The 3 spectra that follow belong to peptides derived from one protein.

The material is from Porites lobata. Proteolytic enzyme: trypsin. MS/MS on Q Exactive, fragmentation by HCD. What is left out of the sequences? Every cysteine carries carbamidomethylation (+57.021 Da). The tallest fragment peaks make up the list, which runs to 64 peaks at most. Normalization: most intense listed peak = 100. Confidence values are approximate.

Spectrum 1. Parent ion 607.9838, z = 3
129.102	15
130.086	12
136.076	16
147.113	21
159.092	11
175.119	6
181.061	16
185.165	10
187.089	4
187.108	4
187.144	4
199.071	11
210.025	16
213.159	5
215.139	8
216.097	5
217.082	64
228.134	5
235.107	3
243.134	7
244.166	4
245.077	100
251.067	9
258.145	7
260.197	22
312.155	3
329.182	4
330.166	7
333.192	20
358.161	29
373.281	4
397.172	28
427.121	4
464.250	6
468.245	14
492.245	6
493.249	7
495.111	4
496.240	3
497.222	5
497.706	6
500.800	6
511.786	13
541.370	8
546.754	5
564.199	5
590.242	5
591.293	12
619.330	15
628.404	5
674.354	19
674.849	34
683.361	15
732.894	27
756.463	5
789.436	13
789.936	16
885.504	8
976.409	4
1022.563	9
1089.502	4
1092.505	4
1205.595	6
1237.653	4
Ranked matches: {"DELVQSQHEQSPAIIK": "high"}
Explained peaks: 129.102 -> y1-H2O, 130.086 -> y1-NH3, 147.113 -> y1, 185.165 -> int LV-CO, 187.144 -> y3²⁺, 213.159 -> int LV, 215.139 -> int EL-CO, 216.097 -> int QS, 217.082 -> a2, 228.134 -> int VQ, 243.134 -> int EL, 245.077 -> b2, 260.197 -> y2, 330.166 -> a3, 358.161 -> b3, 373.281 -> y3, 511.786 -> y9²⁺, 541.370 -> y5, 619.330 -> y11²⁺, 628.404 -> y6, 674.354 -> y12-H2O²⁺, 674.849 -> y12-NH3²⁺, 683.361 -> y12²⁺, 732.894 -> y13²⁺, 756.463 -> y7, 789.436 -> y14²⁺, 789.936 -> y14²⁺ 13C, 885.504 -> y8, 1022.563 -> y9, 1237.653 -> y11

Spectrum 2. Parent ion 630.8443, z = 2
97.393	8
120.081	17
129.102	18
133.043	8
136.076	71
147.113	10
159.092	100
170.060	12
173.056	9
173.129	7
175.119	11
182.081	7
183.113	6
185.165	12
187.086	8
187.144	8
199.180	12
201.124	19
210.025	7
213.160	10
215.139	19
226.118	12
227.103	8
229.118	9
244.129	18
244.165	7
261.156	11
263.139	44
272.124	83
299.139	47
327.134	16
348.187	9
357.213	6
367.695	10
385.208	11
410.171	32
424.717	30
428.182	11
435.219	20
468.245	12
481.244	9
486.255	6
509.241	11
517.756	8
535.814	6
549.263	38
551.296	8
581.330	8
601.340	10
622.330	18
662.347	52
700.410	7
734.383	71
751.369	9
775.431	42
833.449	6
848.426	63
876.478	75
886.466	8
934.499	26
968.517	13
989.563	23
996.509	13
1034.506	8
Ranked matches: {"GDVLTLLNSSNK": "high"}
Explained peaks: 129.102 -> y1-H2O, 147.113 -> y1, 173.056 -> b2, 244.129 -> a3, 261.156 -> y2, 272.124 -> b3, 348.187 -> y3, 357.213 -> a4, 385.208 -> b4, 435.219 -> y4, 468.245 -> b5-H2O, 486.255 -> b5, 535.814 -> y10-H2O²⁺, 549.263 -> y5, 581.330 -> b6-H2O, 622.330 -> p-NH3²⁺, 662.347 -> y6, 775.431 -> y7, 876.478 -> y8, 989.563 -> y9
Probably mixed in: EVWPEAFTAGR [z=2] - 175.119 -> y1, 229.118 -> b2, 551.296 -> y5, 751.369 -> y7, 848.426 -> y8, 1034.506 -> y9

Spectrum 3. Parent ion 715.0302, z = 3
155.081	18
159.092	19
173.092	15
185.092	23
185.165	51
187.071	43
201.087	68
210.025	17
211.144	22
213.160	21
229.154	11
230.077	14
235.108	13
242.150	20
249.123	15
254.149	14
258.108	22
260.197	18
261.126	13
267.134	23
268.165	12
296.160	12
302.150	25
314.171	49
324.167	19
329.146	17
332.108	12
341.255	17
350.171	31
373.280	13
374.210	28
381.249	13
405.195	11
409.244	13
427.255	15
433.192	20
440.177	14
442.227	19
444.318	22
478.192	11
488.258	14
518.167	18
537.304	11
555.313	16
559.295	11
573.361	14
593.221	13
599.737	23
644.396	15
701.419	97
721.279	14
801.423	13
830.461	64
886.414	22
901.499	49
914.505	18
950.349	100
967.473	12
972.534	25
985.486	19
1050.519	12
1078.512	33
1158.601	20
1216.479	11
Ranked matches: {"EAIIQSEDVGEAAEGAEALIK": "high"}
Explained peaks: 173.092 -> a2, 201.087 -> b2, 258.108 -> int GEA, 260.197 -> y2, 296.160 -> b3-H2O, 314.171 -> b3, 329.146 -> int GEAA, 332.108 -> int SED, 373.280 -> y3, 409.244 -> b4-H2O, 427.255 -> b4, 444.318 -> y4, 537.304 -> b5-H2O, 555.313 -> b5, 573.361 -> y5, 644.396 -> y6, 701.419 -> y7, 830.461 -> y8, 886.414 -> b8, 901.499 -> y9, 967.473 -> b9-H2O, 972.534 -> y10, 985.486 -> b9, 1158.601 -> y12

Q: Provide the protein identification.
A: Spectrin alpha chain (PLOB_00023024, A0ABN8NM60).